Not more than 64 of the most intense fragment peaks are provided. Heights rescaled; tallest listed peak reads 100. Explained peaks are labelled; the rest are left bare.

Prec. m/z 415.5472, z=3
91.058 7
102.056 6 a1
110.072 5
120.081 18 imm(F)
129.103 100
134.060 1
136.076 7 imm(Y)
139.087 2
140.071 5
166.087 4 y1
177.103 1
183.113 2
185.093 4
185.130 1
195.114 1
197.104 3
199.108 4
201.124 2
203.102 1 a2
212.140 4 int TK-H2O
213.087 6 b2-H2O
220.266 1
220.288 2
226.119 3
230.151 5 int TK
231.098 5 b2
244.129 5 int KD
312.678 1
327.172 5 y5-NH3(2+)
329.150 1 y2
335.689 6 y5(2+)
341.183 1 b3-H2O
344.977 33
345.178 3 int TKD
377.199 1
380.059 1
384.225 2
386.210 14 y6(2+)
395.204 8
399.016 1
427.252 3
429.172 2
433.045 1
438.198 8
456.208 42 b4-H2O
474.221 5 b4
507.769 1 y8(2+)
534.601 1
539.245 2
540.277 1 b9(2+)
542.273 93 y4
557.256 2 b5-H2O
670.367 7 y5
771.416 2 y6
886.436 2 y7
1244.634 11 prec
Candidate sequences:
1. ETKDTKGRYF, probability 99%
Calculated monoisotopic mass: 1243.6197 Da
Intensity explained: 55%
Bond coverage: 7 of 9
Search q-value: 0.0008
From protein: SKA complex subunit 1 (SKA1, Q96BD8)
Species: Homo sapiens
Observed mass: 1243.620 Da

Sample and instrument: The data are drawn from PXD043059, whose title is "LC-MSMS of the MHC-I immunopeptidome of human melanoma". Origin (species): Homo sapiens. Sample conditions: extract: MHC class I immunoprecipitated peptides. Note that the peptides were measured with no protease digestion. Analysis was carried out on orbitrap.